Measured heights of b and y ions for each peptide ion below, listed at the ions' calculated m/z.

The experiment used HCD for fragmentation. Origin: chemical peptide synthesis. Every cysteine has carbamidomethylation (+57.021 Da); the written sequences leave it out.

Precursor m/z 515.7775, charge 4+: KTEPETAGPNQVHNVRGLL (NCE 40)
mz 808.4788 intens 100 <y7+>
mz 671.4199 intens 48 <y6+>
mz 132.1019 intens 45 <y1+>
mz 652.3651 intens 38 <y12++>
mz 359.1925 intens 37 <b3+>
mz 585.2878 intens 36 <b5+>
mz 907.5472 intens 34 <y8+>
mz 623.8544 intens 29 <y11++>
mz 456.2453 intens 23 <b4+>
mz 686.3356 intens 21 <b6+>
mz 404.7430 intens 19 <y7++>
mz 575.3280 intens 17 <y10++>
mz 557.3770 intens 16 <y5+>
mz 1035.6058 intens 14 <y9+>
mz 458.3085 intens 13 <y4+>
mz 687.8837 intens 11 <y13++>
mz 1149.6487 intens 10 <y10+>
mz 416.2387 intens 9 <y11+++>
mz 513.2485 intens 7 <b10++>
mz 230.1499 intens 6 <b2+>
mz 343.6714 intens 5 <b6++>
mz 454.2773 intens 4 <y8++>
mz 757.3727 intens 4 <b7+>
mz 293.1476 intens 3 <b5++>
mz 435.2458 intens 3 <y12+++>
mz 518.3065 intens 3 <y9++>

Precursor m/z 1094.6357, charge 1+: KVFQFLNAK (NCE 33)
mz 592.3453 intens 100 <y5+>
mz 867.4723 intens 85 <y7+>
mz 763.4501 intens 78 <b6+>
mz 948.5302 intens 59 <b8+>
mz 650.3661 intens 57 <b5+>
mz 877.4930 intens 53 <b7+>
mz 332.1928 intens 46 <y3+>
mz 966.5407 intens 41 <y8+>
mz 445.2769 intens 38 <y4+>
mz 720.4039 intens 33 <y6+>
mz 218.1499 intens 15 <y2+>
mz 503.2976 intens 13 <b4+>
mz 228.1707 intens 6 <b2+>

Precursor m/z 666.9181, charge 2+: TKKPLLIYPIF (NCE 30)
mz 957.6132 intens 100 <b8+>
mz 376.2231 intens 84 <y3+>
mz 527.8366 intens 49 <b9++>
mz 794.5499 intens 41 <b7+>
mz 539.2864 intens 29 <y4+>
mz 166.0863 intens 24 <y1+>
mz 279.1703 intens 14 <y2+>
mz 584.3787 intens 14 <b10++>
mz 681.4658 intens 14 <b6+>
mz 358.2449 intens 10 <b3+>
mz 1167.7500 intens 10 <b10+>
mz 479.3102 intens 9 <b8++>
mz 230.1499 intens 8 <b2+>
mz 568.3817 intens 5 <b5+>
mz 1054.6659 intens 5 <b9+>
mz 397.7786 intens 3 <b7++>
mz 341.2365 intens 2 <b6++>
mz 975.5914 intens 2 <y8+>
mz 1103.6863 intens 2 <y9+>